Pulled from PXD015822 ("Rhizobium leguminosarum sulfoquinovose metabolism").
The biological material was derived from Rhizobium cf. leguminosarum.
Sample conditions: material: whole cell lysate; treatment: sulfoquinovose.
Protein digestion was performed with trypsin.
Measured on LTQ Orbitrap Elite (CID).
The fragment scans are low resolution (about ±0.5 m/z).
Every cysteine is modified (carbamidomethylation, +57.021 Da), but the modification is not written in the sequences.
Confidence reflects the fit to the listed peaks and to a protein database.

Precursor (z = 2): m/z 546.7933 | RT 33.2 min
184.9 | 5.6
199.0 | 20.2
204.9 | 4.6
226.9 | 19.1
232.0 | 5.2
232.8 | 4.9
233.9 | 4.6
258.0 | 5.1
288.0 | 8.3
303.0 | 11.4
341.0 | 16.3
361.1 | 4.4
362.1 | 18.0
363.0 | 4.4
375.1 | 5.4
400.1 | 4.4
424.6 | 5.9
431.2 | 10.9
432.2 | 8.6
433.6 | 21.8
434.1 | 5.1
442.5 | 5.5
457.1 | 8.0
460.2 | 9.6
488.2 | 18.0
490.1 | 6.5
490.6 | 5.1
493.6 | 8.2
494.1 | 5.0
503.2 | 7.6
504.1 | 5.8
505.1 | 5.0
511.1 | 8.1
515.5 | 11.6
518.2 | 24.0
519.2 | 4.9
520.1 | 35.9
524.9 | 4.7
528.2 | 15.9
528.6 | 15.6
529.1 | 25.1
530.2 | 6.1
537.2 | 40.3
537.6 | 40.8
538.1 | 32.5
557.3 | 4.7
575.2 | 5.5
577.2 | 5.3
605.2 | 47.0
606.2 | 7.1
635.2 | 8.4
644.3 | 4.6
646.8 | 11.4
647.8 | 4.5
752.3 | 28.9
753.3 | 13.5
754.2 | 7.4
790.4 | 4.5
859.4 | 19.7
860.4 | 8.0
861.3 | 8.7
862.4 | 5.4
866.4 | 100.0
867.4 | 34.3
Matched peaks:
m/z 232.0: y2
m/z 431.2: y4
m/z 518.2: y5
m/z 605.2: y6
m/z 752.3: y7
m/z 866.4: y8
m/z 433.6: y8(2+)
m/z 490.1: y9(2+)
m/z 341.0: b3
m/z 488.2: b4
m/z 575.2: b5
m/z 790.4: b7
m/z 861.3: b8
m/z 557.3: b5-H2O
m/z 644.3: b6-H2O
m/z 199.0: a2
m/z 460.2: a4
m/z 303.0: y3 or y6(2+)
m/z 537.6: prec-H2O(2+)
m/z 519.2: y5 iso1
m/z 606.2: y6 iso1
m/z 753.3: y7 iso1
m/z 862.4: b8 iso1
m/z 867.4: y8 iso1
Sequences that fit: {"IINFSSQAGR": 0.99}
Molecular formula: C47H77N15O15
Calculated monoisotopic mass: 1091.5724 Da
Explained intensity: 52%
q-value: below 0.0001
Observed mass: 1091.572 Da
Order not fixed by the main ion series: G9-R10